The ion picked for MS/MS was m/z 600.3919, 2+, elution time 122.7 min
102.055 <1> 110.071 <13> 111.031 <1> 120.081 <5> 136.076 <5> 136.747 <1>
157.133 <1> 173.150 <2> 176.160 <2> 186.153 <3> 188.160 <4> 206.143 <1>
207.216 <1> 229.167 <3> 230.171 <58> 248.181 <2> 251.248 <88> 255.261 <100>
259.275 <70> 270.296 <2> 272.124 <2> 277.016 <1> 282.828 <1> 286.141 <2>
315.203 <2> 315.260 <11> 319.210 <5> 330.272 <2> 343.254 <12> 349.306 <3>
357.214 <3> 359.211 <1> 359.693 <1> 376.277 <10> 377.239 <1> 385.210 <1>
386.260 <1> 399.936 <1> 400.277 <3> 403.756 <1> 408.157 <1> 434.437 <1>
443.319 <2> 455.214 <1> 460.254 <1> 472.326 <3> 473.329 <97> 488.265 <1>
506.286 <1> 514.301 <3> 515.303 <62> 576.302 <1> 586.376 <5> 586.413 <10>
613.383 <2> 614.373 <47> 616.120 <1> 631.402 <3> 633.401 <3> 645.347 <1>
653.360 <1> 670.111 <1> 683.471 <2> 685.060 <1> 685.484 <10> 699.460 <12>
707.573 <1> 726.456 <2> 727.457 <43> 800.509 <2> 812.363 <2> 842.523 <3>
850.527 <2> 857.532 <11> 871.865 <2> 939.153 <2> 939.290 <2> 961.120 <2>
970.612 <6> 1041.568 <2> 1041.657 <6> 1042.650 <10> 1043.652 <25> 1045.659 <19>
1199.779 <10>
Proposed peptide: [+229.1629]-LGDVIPK[+229.1629]
Match confidence: high, 99%
Modified residues: a TMT 6/10/11-plex tag on the N-terminus and a TMT 6/10/11-plex tag on K7
Formula: C50[13C]8H100N10[15N]2O14
Calculated monoisotopic mass: 1198.7691 Da
Precursor error: +0.1 ppm
Backbone bonds with an ion: 6 of 6
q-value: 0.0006
From protein: Sperm microtubule inner protein 1 C-terminal domain-containing protein (MGAL_10B024071, A0A8B6G6D6)
Position in protein: 155-161
Organism: Mytilus galloprovincialis
Observed mass: 1198.769 Da
Residues the ladder does not order: none
Peak identities:
- whole tag, 230.171
- internal GDV, 272.124
- a1, 315.260
- b1, 343.254
- y1, 376.277
- internal GDVI, 385.210
- b2, 400.277
- y2, 473.329
- b3, 515.303
- a4, 586.376
- y3, 586.413
- b4, 614.373
- y4, 685.484
- a5, 699.460
- b5, 727.457
- y5, 800.509
- y6, 857.532
- p, 1199.779

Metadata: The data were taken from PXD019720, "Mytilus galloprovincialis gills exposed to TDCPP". Material from Mytilus galloprovincialis was analysed. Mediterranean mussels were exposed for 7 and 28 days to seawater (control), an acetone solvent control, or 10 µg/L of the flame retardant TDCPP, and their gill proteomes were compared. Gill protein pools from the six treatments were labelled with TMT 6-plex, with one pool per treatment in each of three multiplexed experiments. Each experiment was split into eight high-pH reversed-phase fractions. Recorded for this sample: run type: fraction series; material: gills; mixed conditions: control, solvent control (acetone) and TDCPP 10 µg/L at 7 and 28 days; extract: high pH reversed-phase peptide fraction; fraction: fraction 6. Digestion was done with trypsin. Acquisition was done on LTQ Orbitrap Elite.